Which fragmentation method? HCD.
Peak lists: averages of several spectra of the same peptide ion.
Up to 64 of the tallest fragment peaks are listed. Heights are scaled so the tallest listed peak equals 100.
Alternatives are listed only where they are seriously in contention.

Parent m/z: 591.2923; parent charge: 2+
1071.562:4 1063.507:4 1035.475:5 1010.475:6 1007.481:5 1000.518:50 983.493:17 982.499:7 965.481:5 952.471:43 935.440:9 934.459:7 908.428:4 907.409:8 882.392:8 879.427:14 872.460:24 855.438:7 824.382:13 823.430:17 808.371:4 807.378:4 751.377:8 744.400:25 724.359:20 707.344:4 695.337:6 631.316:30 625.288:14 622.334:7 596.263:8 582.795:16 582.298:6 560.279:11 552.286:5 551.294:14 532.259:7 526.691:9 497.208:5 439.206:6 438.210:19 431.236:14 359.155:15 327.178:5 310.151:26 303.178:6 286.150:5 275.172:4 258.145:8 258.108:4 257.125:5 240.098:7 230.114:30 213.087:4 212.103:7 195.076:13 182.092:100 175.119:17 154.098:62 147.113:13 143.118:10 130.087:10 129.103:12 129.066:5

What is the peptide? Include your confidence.
TQEVVAQEQK with a sodium ion in place of a proton (+21.982 Da) (unlocalised)
Match confidence: 99%
Lower-ranked matches: nothing close

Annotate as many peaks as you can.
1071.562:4[n/a] 1063.507:4[y9-NH3] 1035.475:5[b9] 1010.475:6[n/a] 1007.481:5[a9] 1000.518:50[n/a] 983.493:17[n/a] 982.499:7[n/a] 965.481:5[n/a] 952.471:43[y8] 935.440:9[y8-NH3] 934.459:7[y8-H2O] 908.428:4[n/a] 907.409:8[b8] 882.392:8[n/a] 879.427:14[a8] 872.460:24[n/a] 855.438:7[n/a] 824.382:13[n/a] 823.430:17[y7] 808.371:4[n/a] 807.378:4[n/a] 751.377:8[n/a] 744.400:25[n/a] 724.359:20[y6] 707.344:4[n/a] 695.337:6[n/a] 631.316:30[n/a] 625.288:14[y5] 622.334:7[n/a] 596.263:8[n/a] 582.795:16[n/a] 582.298:6[n/a] 560.279:11[n/a] 552.286:5[n/a] 551.294:14[n/a] 532.259:7[y9-NH3^2+] 526.691:9[n/a] 497.208:5[n/a] 439.206:6[n/a] 438.210:19[n/a] 431.236:14[n/a] 359.155:15[b3] 327.178:5[n/a] 310.151:26[n/a] 303.178:6[n/a] 286.150:5[n/a] 275.172:4[y2] 258.145:8[y2-NH3] 258.108:4[n/a] 257.125:5[n/a] 240.098:7[n/a] 230.114:30[b2] 213.087:4[b2-NH3] 212.103:7[b2-H2O] 195.076:13[n/a] 182.092:100[n/a] 175.119:17[n/a] 154.098:62[n/a] 147.113:13[y1] 143.118:10[n/a] 130.087:10[y1-NH3] 129.103:12[y1-H2O] 129.066:5[n/a]

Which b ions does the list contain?
b2, b3, b8 and b9.